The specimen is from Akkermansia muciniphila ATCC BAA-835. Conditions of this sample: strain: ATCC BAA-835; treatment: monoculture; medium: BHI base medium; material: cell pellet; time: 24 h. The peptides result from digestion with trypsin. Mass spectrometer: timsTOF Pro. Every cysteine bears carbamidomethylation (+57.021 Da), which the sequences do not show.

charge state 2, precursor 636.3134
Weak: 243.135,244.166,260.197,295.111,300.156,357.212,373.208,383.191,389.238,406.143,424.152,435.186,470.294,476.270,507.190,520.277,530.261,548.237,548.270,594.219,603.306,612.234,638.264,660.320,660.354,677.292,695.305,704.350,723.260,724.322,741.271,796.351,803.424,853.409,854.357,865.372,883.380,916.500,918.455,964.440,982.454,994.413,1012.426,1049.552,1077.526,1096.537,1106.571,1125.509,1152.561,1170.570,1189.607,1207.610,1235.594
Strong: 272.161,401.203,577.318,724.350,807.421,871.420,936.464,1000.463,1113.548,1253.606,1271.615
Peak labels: 260.197 [y2 +LK] | 389.238 [y3 +E] | 476.270 [y4 +S] | 577.318 [y5 +T] | 724.350 [y6 +M[+15.9949]] | 871.420 [y7 +F] | 1000.463 [y8 +E] | 1113.548 [y9 +I] | 1170.570 [y10 +G] | 272.161 [b3 +TGI] | 401.203 [b4 +E] | 548.270 [b5 +F] | 695.305 [b6 +M[+15.9949]] | 796.351 [b7 +T] | 883.380 [b8 +S] | 1012.426 [b9 +E] | 1125.509 [b10 +L] | 660.354 [y6-CH4SO] | 807.421 [y7-CH4SO] | 853.409 [y7-H2O] | 936.464 [y8-CH4SO] | 982.454 [y8-H2O] | 1049.552 [y9-CH4SO] | 1106.571 [y10-CH4SO] | 1152.561 [y10-H2O] | 383.191 [b4-H2O] | 530.261 [b5-H2O] | 677.292 [b6-H2O] | 865.372 [b8-H2O] | 994.413 [b9-H2O] | 244.166 [a3] | 373.208 [a4] | 520.277 [a5] | 1271.615 [p] | 243.135 [IE internal] | 295.111 [FM[+15.9949] internal] | 300.156 [GIE internal] | 406.143 [EFM[+15.9949]-H2O internal] | 424.152 [EFM[+15.9949] internal]
Ranking:
1. TGIEFM[+15.9949]TSELK, 99%
Formula: C55H90N12O20S
Mass error: +0.6 ppm
Backbone bonds with an ion: 10 of 10
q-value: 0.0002
Neutral mass: 1270.612 Da
Specificity: one end was not made by the enzyme
Order taken from the database: none